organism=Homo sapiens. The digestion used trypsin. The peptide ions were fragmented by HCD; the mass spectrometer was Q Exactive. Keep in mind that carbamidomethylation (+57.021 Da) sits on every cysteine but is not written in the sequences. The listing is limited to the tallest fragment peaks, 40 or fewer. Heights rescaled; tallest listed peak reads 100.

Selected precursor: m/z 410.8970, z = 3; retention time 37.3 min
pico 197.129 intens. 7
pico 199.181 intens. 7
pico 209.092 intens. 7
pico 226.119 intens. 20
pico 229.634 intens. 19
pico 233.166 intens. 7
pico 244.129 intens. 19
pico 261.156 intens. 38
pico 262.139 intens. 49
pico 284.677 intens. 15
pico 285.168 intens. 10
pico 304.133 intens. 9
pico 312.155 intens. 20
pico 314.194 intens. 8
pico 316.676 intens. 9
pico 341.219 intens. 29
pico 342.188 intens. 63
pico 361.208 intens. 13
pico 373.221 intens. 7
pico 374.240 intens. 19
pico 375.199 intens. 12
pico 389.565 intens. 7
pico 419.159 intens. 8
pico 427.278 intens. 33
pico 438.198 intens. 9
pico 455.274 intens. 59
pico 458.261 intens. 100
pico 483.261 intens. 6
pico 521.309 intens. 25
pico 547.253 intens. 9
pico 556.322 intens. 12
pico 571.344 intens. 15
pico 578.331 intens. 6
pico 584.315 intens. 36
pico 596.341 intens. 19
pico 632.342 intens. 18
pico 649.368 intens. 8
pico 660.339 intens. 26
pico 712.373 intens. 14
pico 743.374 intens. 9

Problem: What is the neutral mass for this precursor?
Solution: The expression (m/z − 1.00728) × 3 evaluates to 1229.669 Da.

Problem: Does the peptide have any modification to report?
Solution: Reportable modification: yes; oxidation on M1.

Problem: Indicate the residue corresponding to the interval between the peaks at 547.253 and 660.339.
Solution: That is a gap of 113.086, so it matches leucine or isoleucine (L/I) (residue mass 113.084).

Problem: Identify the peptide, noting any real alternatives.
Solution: M[Oxidation]GVDKIIPVDK
Estimated confidence: 0.99

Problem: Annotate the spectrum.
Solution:
262.139 y2
361.208 y3
458.261 y4
229.634 y4++
571.344 y5
304.133 b3
419.159 b4
547.253 b5
660.339 b6
244.129 y2-H2O
455.274 y8-H2O++
596.341 b6-CH4SO
632.342 a6
389.565 prec-CH4SO+++
197.129 PV internal
312.155 PVD internal

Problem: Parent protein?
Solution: Microtubule-associated protein RP/EB family member 1 (MAPRE1, Q15691), residues 85 to 95.

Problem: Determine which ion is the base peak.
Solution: The peak at m/z 458.261 is the ion y4, which here means the last 4 residues (PVDK), charge 1+.